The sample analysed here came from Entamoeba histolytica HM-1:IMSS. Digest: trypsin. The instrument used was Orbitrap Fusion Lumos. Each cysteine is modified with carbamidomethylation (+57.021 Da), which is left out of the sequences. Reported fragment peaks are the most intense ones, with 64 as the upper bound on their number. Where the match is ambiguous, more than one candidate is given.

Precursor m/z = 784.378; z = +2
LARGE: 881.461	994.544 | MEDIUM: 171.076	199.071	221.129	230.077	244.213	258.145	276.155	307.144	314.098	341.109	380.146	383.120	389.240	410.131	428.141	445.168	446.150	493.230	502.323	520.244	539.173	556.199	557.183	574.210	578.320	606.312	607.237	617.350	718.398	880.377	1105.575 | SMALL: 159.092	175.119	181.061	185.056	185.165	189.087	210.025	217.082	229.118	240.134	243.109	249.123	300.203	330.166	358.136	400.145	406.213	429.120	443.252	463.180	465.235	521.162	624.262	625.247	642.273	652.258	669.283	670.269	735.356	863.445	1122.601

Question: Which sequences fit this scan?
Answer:
#1 ESDNQIYTDLIEK	confident

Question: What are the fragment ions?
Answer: 881.461 (y7), 994.544 (y8), 718.398 (y6), 556.199 (b5-H2O), 276.155 (y2), 428.141 (b4-H2O), 389.240 (y3), 258.145 (y2-H2O), 493.230 (int IYTD), 502.323 (y4), 557.183 (b5-NH3), 617.350 (y5), 445.168 (int SDNQ), 380.146 (int YTD), 574.210 (b5), 199.071 (b2-H2O), 1105.575 (y9-NH3), 314.098 (b3-H2O), 446.150 (b4), 230.077 (int DN), 189.087 (a2), 1122.601 (y9), 243.109 (int NQ), 330.166 (int TDL), 217.082 (b2), 670.269 (b6-NH3), 669.283 (b6-H2O), 429.120 (b4-NH3), 358.136 (int DNQ), 863.445 (y7-H2O), 229.118 (int DL), 443.252 (int TDLI)

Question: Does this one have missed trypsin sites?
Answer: None present.

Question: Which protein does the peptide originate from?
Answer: Uncharacterized protein (EHI_035410, C4LXX2), residues 197 to 209.